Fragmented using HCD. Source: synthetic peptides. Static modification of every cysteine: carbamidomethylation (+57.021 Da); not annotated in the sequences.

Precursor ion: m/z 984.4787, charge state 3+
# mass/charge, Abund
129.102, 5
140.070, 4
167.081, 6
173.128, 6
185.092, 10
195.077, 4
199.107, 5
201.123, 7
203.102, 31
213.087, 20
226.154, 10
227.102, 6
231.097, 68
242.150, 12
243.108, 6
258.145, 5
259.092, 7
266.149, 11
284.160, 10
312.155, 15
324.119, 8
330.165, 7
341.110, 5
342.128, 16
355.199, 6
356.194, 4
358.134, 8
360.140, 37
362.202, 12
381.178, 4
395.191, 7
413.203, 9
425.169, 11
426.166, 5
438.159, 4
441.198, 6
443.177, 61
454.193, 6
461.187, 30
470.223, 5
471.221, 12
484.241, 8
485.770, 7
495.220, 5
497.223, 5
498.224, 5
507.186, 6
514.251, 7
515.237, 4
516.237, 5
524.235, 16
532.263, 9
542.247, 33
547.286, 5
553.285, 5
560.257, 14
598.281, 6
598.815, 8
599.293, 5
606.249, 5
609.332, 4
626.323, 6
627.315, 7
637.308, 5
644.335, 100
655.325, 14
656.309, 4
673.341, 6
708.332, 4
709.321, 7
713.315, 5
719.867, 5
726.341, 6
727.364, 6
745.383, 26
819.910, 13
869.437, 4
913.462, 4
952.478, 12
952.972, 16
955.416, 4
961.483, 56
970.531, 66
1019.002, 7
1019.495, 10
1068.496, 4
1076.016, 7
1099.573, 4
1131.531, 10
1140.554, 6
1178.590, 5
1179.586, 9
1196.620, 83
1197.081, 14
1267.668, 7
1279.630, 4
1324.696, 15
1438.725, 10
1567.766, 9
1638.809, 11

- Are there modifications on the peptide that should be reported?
  No, none.

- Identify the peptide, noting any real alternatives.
  TEETVLQNDPSVAENGAPEPKTPGQSQK (confidence 0.99)

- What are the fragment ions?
  129.102 is y1-H2O+, 167.081 is int PS-H2O, 173.128 is int TV-CO, 185.092 is int PS, 199.107 is int TP, 201.123 is int TV, 203.102 is a2+, 213.087 is b2-H2O+, 226.154 is int PK, 227.102 is int PE, 231.097 is b2+, 242.150 is int LQ, 243.108 is int QN, 258.145 is y2-NH3+, 259.092 is int EE, 266.149 is int PSV-H2O, 284.160 is int PSV, 312.155 is int ETV-H2O, 330.165 is int ETV, 342.128 is b3-H2O+, 355.199 is int EPK, 356.194 is int LQN, 358.134 is int QND, 360.140 is b3+, 362.202 is y3+, 395.191 is int APEP, 443.177 is b4-H2O+, 461.187 is b4+, 471.221 is int LQND, 484.241 is int PSVAE, 485.770 is y9++, 532.263 is a5+, 542.247 is b5-H2O+, 547.286 is y5+, 560.257 is b5+, 598.281 is int PSVAEN, 598.815 is y11++, 609.332 is int PKTPGQ, 626.323 is y6-H2O+, 627.315 is y6-NH3+, 644.335 is y6+, 655.325 is b6-H2O+, 673.341 is b6+, 719.867 is y14++, 727.364 is y7-H2O+, 745.383 is y7+, 819.910 is y16++, 869.437 is y17++, 952.478 is y19-H2O++, 952.972 is y19-NH3++, 961.483 is y19++, 970.531 is y9+, 1019.002 is y20++, 1019.495 is y20++ M+1, 1076.016 is y21++, 1099.573 is y10+, 1131.531 is y22-NH3++, 1179.586 is y11-NH3+, 1196.620 is y11+, 1267.668 is y12+, 1324.696 is y13+, 1438.725 is y14+, 1567.766 is y15+, 1638.809 is y16+

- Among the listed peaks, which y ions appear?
  y3, y5, y6, y7, y9, y10, y11, y12, y13, y14, y15, y16, y17, y19, y20 and y21.

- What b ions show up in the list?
  b2, b3, b4, b5 and b6.